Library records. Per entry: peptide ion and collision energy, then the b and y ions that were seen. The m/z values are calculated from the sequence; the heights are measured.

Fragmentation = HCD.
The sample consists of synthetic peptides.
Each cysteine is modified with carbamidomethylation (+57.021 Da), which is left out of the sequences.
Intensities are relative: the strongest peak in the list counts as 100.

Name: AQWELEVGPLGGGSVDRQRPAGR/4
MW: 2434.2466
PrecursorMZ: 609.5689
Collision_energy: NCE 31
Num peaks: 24
175.119 3 y1
200.103 42 b2
280.835 2 y7^3+
386.182 6 b3
400.230 2 y4
420.749 7 y7^2+
508.278 16 y15^3+
515.225 6 b4
527.285 50 y16^3+
560.308 37 y17^3+
603.322 45 y18^3+
628.309 3 b5
641.017 72 y19^3+
656.845 7 y13^2+
684.031 45 y20^3+
713.387 3 y14^2+
746.058 100 y21^3+
757.352 2 b6
761.914 11 y15^2+
790.424 22 y16^2+
839.958 12 y17^2+
904.480 6 y18^2+
961.022 5 y19^2+
1025.543 2 y20^2+

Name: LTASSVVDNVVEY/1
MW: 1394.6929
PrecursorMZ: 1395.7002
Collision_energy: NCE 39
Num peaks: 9
182.081 5 y1
215.139 100 b2
286.176 51 b3
373.208 63 b4
460.240 21 b5
559.309 21 b6
658.377 6 b7
773.404 5 b8
986.515 2 b10

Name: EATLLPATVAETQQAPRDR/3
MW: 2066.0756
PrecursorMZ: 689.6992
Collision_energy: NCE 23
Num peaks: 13
175.119 1 y1
201.087 2 b2
302.135 2 b3
415.219 3 b4
528.303 5 b5
586.294 1 y10^2+
635.829 1 y11^2+
686.352 1 y12^2+
721.871 1 y13^2+
770.397 100 y14^2+
826.939 14 y15^2+
883.481 5 y16^2+
934.005 7 y17^2+

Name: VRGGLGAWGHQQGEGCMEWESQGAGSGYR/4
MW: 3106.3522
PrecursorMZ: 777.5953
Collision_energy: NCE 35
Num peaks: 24
175.119 59 y1
242.156 12 b5^2+
395.204 11 y3
496.265 11 b10^2+
539.257 48 y5
560.294 25 b11^2+
610.294 29 y6
611.362 14 b7
624.323 34 b12^2+
652.834 22 b13^2+
667.316 100 y7
717.355 50 b14^2+
745.866 40 b15^2+
795.374 26 y8
797.442 16 b8
825.881 50 b16^2+
854.463 27 b9
882.406 90 y9
891.402 25 b17^2+
955.923 58 b18^2+
991.522 27 b10
1011.449 34 y10
1048.963 13 b19^2+
1197.528 21 y11

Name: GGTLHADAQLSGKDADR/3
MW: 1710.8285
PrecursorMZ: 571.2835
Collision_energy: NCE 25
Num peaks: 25
175.119 23 y1
216.098 13 b3
331.167 6 y6^2+
361.183 13 y3
374.683 17 y7^2+
426.204 11 b9^2+
431.225 7 y8^2+
466.241 19 b5
476.210 14 y4
482.746 5 b10^2+
526.262 4 b11^2+
530.773 21 y10^2+
537.278 4 b6
588.286 16 y11^2+
623.805 68 y12^2+
652.305 11 b7
661.326 17 y6
676.334 20 b14^2+
692.334 100 y13^2+
748.358 26 y7
748.876 5 y14^2+
769.366 39 b16^2+
851.401 32 b9
861.442 7 y8
964.485 5 b10

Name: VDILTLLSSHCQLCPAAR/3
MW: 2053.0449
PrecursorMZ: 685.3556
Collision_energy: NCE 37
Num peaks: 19
175.119 57 y1
215.103 51 b2
246.156 12 y2
328.187 53 b3
414.246 77 y4
556.758 67 y9^2+
574.277 57 y5
643.790 57 y11^2+
687.361 34 y6
700.332 46 y12^2+
756.874 23 y13^2+
807.398 44 y14^2+
815.419 51 y7
863.940 16 y15^2+
975.450 100 y8
1112.509 38 y9
1199.541 33 y10
1286.573 62 y11
1399.657 20 y12

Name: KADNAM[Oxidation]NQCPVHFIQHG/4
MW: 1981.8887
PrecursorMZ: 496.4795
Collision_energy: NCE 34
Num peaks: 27
200.139 7 b2
213.098 80 y2
215.108 2 b4^2+
250.627 4 b5^2+
301.158 3 y5^2+
312.168 3 y8^3+
315.166 12 b3
341.157 14 y3
369.688 46 y6^2+
381.166 7 b7^2+
419.222 12 y7^2+
429.209 41 b4
445.195 6 b8^2+
446.212 2 y11^3+
454.241 18 y4
467.748 68 y8^2+
500.246 100 b5
547.764 45 y9^2+
601.309 36 y5
611.793 5 y10^2+
647.282 15 b6
668.814 15 y11^2+
738.368 27 y6
761.325 4 b7
837.437 6 y7
934.489 16 y8
1094.520 3 y9

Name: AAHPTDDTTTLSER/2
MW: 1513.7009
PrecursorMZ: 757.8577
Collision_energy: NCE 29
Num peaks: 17
175.119 4 y1
280.140 84 b3
377.193 1 b4
391.194 4 y3
504.278 1 y4
593.268 1 b6
605.325 1 y5
618.291 17 y11^2+
686.821 30 y12^2+
706.373 1 y6
708.295 1 b7
722.339 1 y13^2+
807.421 8 y7
922.448 7 y8
1037.475 5 y9
1138.522 10 y10
1235.575 100 y11

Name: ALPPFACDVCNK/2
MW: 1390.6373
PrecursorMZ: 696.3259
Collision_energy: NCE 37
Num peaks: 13
147.113 27 y1
185.128 12 b2
261.156 31 y2
421.186 38 y3
520.255 27 y4
555.739 63 y9^2+
604.265 100 y10^2+
635.282 14 y5
795.312 31 y6
866.349 59 y7
1013.418 46 y8
1110.471 59 y9
1207.523 12 y10